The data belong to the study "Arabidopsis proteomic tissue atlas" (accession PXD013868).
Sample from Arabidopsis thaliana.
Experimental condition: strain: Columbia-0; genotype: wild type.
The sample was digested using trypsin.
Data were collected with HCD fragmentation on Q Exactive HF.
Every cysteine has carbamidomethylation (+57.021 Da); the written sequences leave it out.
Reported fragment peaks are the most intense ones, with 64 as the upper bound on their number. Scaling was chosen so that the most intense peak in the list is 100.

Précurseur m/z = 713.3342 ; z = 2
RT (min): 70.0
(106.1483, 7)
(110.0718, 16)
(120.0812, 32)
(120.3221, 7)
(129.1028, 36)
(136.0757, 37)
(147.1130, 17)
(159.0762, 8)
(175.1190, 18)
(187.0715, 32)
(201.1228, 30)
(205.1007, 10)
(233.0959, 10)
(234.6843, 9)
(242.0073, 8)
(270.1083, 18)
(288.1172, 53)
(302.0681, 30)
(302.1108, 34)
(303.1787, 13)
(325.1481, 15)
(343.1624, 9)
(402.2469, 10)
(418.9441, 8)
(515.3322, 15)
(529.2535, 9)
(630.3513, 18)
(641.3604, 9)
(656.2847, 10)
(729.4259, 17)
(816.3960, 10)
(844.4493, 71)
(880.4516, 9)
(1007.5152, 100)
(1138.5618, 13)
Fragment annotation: 175.1190: y1+, 303.1787: y2+, 402.2469: y3+, 515.3322: y4+, 630.3513: y5+, 729.4259: y6+, 844.4493: y7+, 1007.5152: y8+, 1138.5618: y9+, 187.0715: b2+, 288.1172: b3+, 270.1083: b3-H2O+, 159.0762: a2+, 205.1007: int. TM-CO, 233.0959: int. TM, 136.0757: immonium Y
Proposed sequence: GETMYDVDLVQR
Assignment confidence: 99%
Chemical formula: C60H96N16O22S | Mass error: -4.7 ppm | Matched intensity: 59% | Bond coverage: 10 of 11 | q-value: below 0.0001